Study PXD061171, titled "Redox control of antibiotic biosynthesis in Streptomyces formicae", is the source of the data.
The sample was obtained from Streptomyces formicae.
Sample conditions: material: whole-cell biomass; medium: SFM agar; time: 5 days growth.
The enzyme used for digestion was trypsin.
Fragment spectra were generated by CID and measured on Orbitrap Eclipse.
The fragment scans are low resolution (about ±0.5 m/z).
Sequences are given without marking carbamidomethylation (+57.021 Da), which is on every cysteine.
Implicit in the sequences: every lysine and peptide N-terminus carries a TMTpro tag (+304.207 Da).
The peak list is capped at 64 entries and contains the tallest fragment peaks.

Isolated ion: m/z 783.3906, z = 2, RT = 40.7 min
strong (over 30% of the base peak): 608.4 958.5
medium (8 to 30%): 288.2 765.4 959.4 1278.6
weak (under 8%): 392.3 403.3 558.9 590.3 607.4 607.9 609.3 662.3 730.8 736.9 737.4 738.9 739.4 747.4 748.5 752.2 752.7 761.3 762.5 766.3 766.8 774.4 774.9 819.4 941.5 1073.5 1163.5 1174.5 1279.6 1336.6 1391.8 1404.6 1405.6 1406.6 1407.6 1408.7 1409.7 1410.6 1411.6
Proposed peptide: STDPGGNTEDLR
Match probability: 99%
Error: +0.8 ppm
Explained intensity: 77%
Cleavages seen: 5 of 11
Protein: Erythromycin esterase (KY5_1554, A0A291Q4P6)
Protein positions: 51-62
Species: Streptomyces formicae
Measured neutral mass: 1564.767 Da
Order not fixed by the main ion series: T2-D3, P4-G6, N7-E9, L11-R12
Labelled peaks: y9 958.5; b3 608.4; b10 1278.6; y9 isotope 959.4; y2 288.2; b3 isotope 609.3; b10 isotope 1279.6; y6 747.4; p-H2O++ 774.4; b9 1163.5; b3-H2O 590.3; y3 403.3; y6 isotope 748.5; b1 392.3; b6 819.4